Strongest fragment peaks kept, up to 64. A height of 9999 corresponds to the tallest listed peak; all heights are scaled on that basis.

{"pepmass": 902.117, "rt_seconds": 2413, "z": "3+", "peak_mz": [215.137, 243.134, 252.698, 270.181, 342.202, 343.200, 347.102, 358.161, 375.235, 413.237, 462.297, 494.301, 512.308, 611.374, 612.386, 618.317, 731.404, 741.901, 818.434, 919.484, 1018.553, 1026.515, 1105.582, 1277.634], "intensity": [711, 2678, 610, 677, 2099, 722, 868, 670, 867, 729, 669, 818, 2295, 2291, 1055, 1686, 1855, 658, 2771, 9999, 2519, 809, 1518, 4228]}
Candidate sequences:
1. LEVVAVADC[Carbamidomethyl]VEEIGDSVTSLQDSIR (confidence 0.99)
Modified residues: carbamidomethylation on C9 | Formula: C113H190N30O44S | Explained intensity: 88% | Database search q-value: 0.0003 | Observed mass: 2703.329 Da | Order taken from the database: L1-E2, V4-A5, A7-I13, G14-D15, Q21-D22, S23-R25
Assignments: 215.137 is a2+; 243.134 is b2+; 270.181 is int. VVA; 342.202 is b3+; 347.102 is int. ADC[Carbamidomethyl]; 358.161 is int. VEE; 375.235 is y3+; 494.301 is b5-H2O+; 512.308 is b5+; 611.374 is b6+; 618.317 is y5+; 731.404 is y6+; 818.434 is y7+; 919.484 is y8+; 1018.553 is y9+; 1105.582 is y10+; 1277.634 is y12+

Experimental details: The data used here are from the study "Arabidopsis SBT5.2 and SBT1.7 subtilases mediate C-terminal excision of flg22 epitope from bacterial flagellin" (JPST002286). Conditions of this sample: organism: Arabidopsis thaliana; strain: Columbia; material: native 2D gel piece of submerged culture medium; genotype: wild type; medium: B5 liquid medium with 1% sucrose; extract: in-gel Lys-C/trypsin digest; in-gel activity: highest active spot. Enzymatic digestion was performed using trypsin. The spectra come from Q Exactive, and fragmentation was by HCD.